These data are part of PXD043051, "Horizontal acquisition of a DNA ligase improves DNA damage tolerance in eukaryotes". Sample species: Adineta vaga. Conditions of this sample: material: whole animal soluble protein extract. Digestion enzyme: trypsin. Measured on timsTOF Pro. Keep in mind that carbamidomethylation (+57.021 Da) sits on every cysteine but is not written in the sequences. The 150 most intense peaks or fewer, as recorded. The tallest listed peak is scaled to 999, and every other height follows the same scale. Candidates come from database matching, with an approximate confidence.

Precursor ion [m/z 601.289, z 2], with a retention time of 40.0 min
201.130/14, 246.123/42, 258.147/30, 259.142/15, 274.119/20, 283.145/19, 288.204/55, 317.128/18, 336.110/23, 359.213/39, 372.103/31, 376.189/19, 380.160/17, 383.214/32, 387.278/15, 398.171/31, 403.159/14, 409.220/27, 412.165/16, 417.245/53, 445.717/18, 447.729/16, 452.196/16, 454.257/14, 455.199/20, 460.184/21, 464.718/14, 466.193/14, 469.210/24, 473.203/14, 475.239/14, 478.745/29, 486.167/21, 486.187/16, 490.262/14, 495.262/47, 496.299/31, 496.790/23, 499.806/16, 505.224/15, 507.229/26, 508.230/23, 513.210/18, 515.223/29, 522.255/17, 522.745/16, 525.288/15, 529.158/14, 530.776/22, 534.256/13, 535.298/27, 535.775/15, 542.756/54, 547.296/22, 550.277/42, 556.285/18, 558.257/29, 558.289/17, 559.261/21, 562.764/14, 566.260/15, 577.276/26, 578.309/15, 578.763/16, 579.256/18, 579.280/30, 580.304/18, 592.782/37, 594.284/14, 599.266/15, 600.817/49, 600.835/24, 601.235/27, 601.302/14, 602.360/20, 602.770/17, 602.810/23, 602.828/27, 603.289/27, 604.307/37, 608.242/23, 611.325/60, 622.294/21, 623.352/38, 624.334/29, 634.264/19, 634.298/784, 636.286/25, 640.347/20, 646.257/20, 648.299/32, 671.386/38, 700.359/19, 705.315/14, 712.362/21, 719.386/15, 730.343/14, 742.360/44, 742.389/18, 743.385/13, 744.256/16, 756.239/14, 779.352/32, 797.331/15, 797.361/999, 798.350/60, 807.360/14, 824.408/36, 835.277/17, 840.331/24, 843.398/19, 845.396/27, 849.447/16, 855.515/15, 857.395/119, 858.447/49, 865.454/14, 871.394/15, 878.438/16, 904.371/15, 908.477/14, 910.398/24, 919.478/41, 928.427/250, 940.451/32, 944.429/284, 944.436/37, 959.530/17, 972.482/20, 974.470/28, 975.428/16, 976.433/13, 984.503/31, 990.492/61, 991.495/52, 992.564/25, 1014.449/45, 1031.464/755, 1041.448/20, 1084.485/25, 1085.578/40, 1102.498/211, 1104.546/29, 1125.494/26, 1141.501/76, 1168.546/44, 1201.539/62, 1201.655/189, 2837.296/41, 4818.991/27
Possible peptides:
* VASFYGCELR [confident, 99%]
Modifications: only the fixed ones
Chemical formula: C53H80N14O16S
Intensity explained: 47%
Residues whose order the peaks leave open: L9-R10
Marked peaks: 258.147 [b3]; 288.204 [y2]; 380.160 [int. SFY-H2O]; 398.171 [int. SFY]; 417.245 [y3]; 460.184 [int. GCEL]; 469.210 [int. ASFY]; 507.229 [y8-H2O(2+)]; 577.276 [y4]; 634.298 [y5]; 779.352 [y6-H2O]; 797.361 [y6]; 944.429 [y7]; 1031.464 [y8]; 1084.485 [y9-H2O]; 1102.498 [y9]